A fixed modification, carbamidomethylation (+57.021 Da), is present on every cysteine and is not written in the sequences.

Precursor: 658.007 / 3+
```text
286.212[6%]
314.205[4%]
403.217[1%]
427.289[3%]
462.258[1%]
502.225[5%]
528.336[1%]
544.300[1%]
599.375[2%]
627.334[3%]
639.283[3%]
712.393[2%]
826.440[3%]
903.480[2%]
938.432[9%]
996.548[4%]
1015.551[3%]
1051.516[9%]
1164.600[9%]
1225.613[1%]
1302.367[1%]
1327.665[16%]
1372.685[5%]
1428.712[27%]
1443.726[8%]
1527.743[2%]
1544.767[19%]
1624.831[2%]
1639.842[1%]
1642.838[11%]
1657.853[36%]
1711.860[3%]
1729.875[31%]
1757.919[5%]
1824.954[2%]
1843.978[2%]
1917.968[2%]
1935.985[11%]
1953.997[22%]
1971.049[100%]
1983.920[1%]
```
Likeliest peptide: ELSK[hydroxyisobutyryl]TYIIGELHPDDR
Estimated probability: 90%
Modified residues: hydroxyisobutyrylation on K4 | Calculated mass: 1970.9949 Da | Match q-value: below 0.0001 | Protein match: Cytochrome b5 (Cyb5a, P56395) | Protein's organism: Mus musculus | Precursor neutral mass: 1970.999 Da | Residues whose order the peaks leave open: E1-L2, G9-L11, P13-R16
Peak annotations:
y4: 502.23
y5: 639.28
y8: 938.43
y9: 1051.52
y10: 1164.60
y11: 1327.67
y12: 1428.71
y13: 1642.84
y14: 1729.88
b4: 544.30
y13-H2O: 1624.83
y14-H2O: 1711.86
y15-H2O: 1824.95
b5-H2O: 627.33
b7-H2O: 903.48
SK[hydroxyisobutyryl]T internal: 403.22

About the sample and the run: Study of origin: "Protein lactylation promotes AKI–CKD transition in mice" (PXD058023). This one is from Mus musculus. The sample: material: kidney. Proteins were digested with trypsin. The peptides were measured on timsTOF Pro. Note that fragments of known charge are reported as if singly charged.